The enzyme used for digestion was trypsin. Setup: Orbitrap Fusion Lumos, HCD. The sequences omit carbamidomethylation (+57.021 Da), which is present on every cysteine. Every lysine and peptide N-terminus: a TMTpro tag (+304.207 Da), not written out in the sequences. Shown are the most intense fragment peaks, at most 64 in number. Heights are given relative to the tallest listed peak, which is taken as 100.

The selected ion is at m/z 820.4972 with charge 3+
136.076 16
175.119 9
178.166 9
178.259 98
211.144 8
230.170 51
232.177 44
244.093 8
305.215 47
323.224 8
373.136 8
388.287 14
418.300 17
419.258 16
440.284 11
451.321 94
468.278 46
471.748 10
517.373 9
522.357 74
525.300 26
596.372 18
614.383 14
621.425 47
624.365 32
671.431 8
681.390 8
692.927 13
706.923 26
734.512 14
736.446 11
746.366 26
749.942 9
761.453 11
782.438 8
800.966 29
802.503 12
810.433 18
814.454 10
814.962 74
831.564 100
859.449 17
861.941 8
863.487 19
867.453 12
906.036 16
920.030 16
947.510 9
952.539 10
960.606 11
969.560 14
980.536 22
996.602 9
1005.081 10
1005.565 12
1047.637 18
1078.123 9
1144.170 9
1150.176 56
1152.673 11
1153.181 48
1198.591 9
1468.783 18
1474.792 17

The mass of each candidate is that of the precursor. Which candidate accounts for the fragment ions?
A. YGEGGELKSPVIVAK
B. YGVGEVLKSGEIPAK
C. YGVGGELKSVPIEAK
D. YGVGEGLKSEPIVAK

D, that is, YGVGEGLKSEPIVAK. b and y ions matched: 11 for A, 10 for B, 14 for C and 21 for D.

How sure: 99%
Ions assigned:
451.321	y1 +K
522.357	y2 +A
621.425	y3 +V
734.512	y4 +I
831.564	y5 +P
960.606	y6 +E
1047.637	y7 +S
996.602	y14²⁺
468.278	b1 +Y
525.300	b2 +G
624.365	b3 +V
681.390	b4 +G
810.433	b5 +E
867.453	b6 +G
980.536	b7 +L
706.923	b8²⁺ +K
814.962	b10²⁺ +SE
863.487	b11²⁺ +P
920.030	b12²⁺ +I
969.560	b13²⁺ +V
1005.081	b14²⁺ +A
440.284	a1
596.372	a3
782.438	a5
952.539	a7
211.144	int. PI
244.093	int. GEG
136.076	Imm-Y
305.215	intact tag